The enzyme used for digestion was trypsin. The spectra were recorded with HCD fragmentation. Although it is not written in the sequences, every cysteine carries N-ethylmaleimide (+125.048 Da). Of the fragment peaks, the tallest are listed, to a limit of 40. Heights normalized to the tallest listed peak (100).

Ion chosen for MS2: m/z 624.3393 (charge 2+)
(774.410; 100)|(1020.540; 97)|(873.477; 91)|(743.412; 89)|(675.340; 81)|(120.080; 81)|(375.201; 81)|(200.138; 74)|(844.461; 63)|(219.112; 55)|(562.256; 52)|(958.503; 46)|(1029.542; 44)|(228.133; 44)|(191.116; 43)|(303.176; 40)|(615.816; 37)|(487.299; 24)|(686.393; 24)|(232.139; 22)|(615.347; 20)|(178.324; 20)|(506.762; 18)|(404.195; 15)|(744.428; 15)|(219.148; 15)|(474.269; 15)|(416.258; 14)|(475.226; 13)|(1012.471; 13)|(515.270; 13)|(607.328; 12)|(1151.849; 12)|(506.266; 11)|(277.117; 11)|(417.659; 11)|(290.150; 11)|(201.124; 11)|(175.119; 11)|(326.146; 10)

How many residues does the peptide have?
It contains 11 residues.

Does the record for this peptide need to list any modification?
No.

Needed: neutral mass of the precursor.
That works out to 1246.664 Da: (m/z − 1.00728) × 2.

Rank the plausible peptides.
{"NLFVVLSENGR": "99%"}

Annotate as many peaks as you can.
120.080 → imm(F)
175.119 → y1
200.138 → a2
201.124 → LS internal
228.133 → b2
232.139 → y2
375.201 → b3
474.269 → b4
475.226 → y4
562.256 → y5
675.340 → y6
774.410 → y7
873.477 → y8
1020.540 → y9

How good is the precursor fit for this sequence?
Computed m/z 624.3408, giving -2.4 ppm error.